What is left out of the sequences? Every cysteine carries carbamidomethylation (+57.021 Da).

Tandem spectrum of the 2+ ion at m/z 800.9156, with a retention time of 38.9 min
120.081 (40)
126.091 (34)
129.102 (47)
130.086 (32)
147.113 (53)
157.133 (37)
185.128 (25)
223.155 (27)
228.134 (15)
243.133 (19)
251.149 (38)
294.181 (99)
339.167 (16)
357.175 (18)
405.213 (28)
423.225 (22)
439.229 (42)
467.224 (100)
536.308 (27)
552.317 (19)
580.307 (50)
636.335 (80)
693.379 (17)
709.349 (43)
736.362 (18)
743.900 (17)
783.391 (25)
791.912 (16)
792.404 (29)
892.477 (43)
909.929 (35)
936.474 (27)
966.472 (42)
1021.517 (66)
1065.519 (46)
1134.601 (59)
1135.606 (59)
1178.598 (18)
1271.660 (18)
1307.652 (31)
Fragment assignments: y1 147.11, y2 294.18, y3 423.23, y4 536.31, y7 892.48, y8 1021.52, y9 1134.60, y10 1271.66, y10^2 636.34, b4 467.22, b5 580.31, b6 709.35, b8 936.47, b9 1065.52, b10 1178.60, b11 1307.65, y1-H2O 129.10, y1-NH3 130.09, y3-H2O 405.21, a4 439.23, a5 552.32, precursor-H2O^2 791.91, precursor-NH3^2 792.40, internal-LH-CO 223.16, internal-GK(ac) 228.13, internal-LE 243.13, internal-LH 251.15, internal-EGK(ac)-H2O 339.17, internal-EGK(ac) 357.18, immonium F 120.08, immonium K(ac)-NH3 126.09, y9 13C 1135.61
Possible peptides:
* DTLHLEGK(ac)ELEFK (prob. 45%)
* DTIHLEGK(ac)ELEFK (prob. 45%)
Leucine and isoleucine cannot be told apart here.
Precursor neutral mass: 1599.817 Da

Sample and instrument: Recorded for this sample: method: data-dependent acquisition. enzyme=trypsin. The fragmentation method was HCD.